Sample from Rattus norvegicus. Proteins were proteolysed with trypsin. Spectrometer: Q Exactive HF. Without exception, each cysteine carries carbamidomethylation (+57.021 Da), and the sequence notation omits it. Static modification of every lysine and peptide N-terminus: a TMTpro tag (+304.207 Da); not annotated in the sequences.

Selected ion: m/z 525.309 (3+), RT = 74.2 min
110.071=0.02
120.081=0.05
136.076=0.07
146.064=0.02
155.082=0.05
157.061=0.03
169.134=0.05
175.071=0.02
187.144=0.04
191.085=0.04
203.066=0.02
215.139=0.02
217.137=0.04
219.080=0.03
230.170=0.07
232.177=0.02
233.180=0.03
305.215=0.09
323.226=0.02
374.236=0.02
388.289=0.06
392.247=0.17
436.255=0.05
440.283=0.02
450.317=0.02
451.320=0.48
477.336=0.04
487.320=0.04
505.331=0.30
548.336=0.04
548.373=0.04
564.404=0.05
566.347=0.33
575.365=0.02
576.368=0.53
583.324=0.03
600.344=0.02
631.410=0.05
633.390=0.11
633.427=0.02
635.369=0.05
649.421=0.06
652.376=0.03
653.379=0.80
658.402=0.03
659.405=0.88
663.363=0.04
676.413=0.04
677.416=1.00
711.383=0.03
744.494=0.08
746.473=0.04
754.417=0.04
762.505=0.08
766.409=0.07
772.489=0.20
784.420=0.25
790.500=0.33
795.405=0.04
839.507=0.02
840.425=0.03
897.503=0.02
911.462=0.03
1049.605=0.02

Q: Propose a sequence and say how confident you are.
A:
* SIATLMSDK (confidence 99%)

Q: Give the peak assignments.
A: 451.32: y1 | 566.35: y2 | 653.38: y3 | 784.42: y4 | 897.50: y5 | 392.25: b1 | 505.33: b2 | 576.37: b3 | 677.42: b4 | 790.50: b5 | 548.34: y2-H2O | 635.37: y3-H2O | 766.41: y4-H2O | 583.32: y8-NH3++ | 487.32: b2-H2O | 659.41: b4-H2O | 772.49: b5-H2O | 477.34: a2 | 548.37: a3 | 649.42: a4 | 762.51: a5 | 175.07: internal SD-CO | 187.14: internal TL-CO | 191.09: internal MS-CO | 203.07: internal SD | 215.14: internal TL | 219.08: internal MS | 305.22: tag ion

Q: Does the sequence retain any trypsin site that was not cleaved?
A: Count: 0.

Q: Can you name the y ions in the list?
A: y1, y2, y3, y4 and y5.

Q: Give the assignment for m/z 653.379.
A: That's y3 at m/z 653.379, in other words the last 3 residues (SDK), charge 1+.

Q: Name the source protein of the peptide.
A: Anion exchange protein 3 (Slc4a3, P23348), residues 573 to 581.